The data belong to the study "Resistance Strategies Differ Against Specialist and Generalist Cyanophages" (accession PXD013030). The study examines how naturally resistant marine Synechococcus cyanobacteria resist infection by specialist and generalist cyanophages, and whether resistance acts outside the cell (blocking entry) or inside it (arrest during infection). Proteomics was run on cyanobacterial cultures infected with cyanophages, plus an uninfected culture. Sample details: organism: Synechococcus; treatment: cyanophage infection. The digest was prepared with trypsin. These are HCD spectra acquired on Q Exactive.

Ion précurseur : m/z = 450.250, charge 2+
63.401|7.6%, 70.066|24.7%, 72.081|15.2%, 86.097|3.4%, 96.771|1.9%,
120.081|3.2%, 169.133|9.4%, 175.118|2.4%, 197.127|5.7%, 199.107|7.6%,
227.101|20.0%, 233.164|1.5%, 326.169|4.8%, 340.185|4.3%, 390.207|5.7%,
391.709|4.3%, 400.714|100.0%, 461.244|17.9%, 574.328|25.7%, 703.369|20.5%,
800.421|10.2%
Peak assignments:
70.066,imm P
72.081,imm V
86.097,imm L/I
169.133,a(2)
175.118,y(1)
197.127,b(2)
199.107,int PE-CO
227.101,int PE
326.169,b(3)
340.185,int PEI
390.207,y(3)
391.709,y(7)-H2O++
400.714,y(7)++
461.244,y(4)
574.328,y(5)
703.369,y(6)
800.421,y(7)
Best match: VPEIASQR (prob. 99%)
Explained intensity: 95%
Cleavages seen: 6 of 7
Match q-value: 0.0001
Observed mass: 898.485 Da